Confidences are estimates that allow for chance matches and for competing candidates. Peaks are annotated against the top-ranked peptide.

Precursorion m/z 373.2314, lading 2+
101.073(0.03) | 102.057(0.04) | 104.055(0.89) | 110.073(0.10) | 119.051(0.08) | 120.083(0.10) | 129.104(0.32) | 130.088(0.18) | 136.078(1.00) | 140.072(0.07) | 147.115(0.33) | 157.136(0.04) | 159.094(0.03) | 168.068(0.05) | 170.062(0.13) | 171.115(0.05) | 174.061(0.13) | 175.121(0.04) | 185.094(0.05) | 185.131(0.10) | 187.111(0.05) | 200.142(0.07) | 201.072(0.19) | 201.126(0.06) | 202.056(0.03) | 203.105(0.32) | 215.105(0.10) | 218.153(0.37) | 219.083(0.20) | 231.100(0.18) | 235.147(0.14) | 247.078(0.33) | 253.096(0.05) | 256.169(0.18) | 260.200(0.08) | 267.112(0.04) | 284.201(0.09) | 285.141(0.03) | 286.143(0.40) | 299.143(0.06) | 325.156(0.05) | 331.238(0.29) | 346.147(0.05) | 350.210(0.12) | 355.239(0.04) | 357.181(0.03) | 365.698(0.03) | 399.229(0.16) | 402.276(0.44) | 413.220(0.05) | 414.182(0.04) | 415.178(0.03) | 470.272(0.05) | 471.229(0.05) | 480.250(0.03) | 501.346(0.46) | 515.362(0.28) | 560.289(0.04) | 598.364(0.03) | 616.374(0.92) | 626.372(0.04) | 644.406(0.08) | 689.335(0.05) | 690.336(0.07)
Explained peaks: 102.057 (imm(E)), 129.104 (y1-H2O+), 130.088 (y1-NH3+), 147.115 (y1+), 203.105 (a2+), 231.100 (b2+), 256.169 (LAA internal), 260.200 (y2+), 331.238 (y3+), 402.276 (y4+), 515.362 (y5+), 644.406 (y6+)
Candidate: TELAALK
Certainty: 99%
Mods: none
Molecular formula: C33H60N8O11
Calculated monoisotopic mass: 744.4382 Da
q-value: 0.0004
Observed mass: 744.448 Da
Stretches of unproven order: none

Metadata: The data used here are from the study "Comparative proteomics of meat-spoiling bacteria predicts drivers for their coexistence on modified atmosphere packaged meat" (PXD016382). The sample: material: bacterial cells; medium: meat simulation medium; time: exponential growth phase. Proteins were cut into peptides with trypsin. Tandem mass spectra were obtained on Q Exactive HF-X by means of HCD fragmentation.